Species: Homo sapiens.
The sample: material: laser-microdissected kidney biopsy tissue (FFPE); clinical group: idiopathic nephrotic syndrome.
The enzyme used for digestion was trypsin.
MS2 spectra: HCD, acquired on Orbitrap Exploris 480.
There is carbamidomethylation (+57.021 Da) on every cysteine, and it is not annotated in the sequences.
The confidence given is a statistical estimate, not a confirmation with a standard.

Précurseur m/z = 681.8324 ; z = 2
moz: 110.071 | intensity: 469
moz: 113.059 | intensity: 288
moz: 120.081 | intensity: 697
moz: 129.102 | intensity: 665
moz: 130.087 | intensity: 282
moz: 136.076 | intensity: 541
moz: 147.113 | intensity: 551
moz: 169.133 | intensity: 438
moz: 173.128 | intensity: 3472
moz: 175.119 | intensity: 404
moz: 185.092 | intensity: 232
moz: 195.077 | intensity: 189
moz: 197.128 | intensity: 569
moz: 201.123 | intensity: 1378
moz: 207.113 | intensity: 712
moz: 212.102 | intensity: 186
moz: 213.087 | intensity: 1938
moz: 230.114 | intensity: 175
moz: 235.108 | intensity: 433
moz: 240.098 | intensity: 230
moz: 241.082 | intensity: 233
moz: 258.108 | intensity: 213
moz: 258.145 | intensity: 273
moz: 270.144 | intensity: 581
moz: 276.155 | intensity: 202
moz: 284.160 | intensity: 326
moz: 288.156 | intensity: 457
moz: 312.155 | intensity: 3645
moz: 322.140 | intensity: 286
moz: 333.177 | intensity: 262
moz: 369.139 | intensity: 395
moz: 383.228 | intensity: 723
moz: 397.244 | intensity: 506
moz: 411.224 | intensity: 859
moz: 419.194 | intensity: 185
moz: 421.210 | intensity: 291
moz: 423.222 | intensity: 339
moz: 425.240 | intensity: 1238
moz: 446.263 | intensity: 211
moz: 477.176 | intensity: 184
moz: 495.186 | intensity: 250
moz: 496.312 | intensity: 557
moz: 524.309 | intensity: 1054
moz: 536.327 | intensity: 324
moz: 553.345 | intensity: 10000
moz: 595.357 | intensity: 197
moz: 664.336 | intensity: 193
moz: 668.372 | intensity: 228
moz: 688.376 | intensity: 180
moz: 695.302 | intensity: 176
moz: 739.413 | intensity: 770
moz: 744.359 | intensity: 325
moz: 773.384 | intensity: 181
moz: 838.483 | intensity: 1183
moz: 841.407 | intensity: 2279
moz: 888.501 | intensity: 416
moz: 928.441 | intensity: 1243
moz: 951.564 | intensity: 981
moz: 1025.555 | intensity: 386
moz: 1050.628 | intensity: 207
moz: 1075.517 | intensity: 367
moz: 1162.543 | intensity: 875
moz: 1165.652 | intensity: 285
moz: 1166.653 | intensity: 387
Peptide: SLSFSPGYTFEK
Probability: 0.99
Modifications: none; Molecular formula: C64H91N13O20; Calculated mass: 1361.6503 Da; Bond coverage: 8 of 11; Protein match: UDP-glucuronosyltransferase 2B7 (UGT2B7, P16662); Location: 171-182; Organism: Homo sapiens; Observed mass: 1361.650 Da
Fragment ions:
147.113 y_1 +K
276.155 y_2 +E
423.222 y_3 +F
744.359 y_6 +GYT
841.407 y_7 +P
421.210 y_7 2+
928.441 y_8 +S
1075.517 y_9 +F
1162.543 y_10 +S
201.123 b_2 +SL
288.156 b_3 +S
129.102 y_1-H2O
130.087 y_1-NH3
258.145 y_2-H2O
270.144 b_3-H2O
173.128 a_2
322.140 SFS internal
419.194 SFSP internal
695.302 PGYTFE internal
120.081 Imm-F
136.076 Imm-Y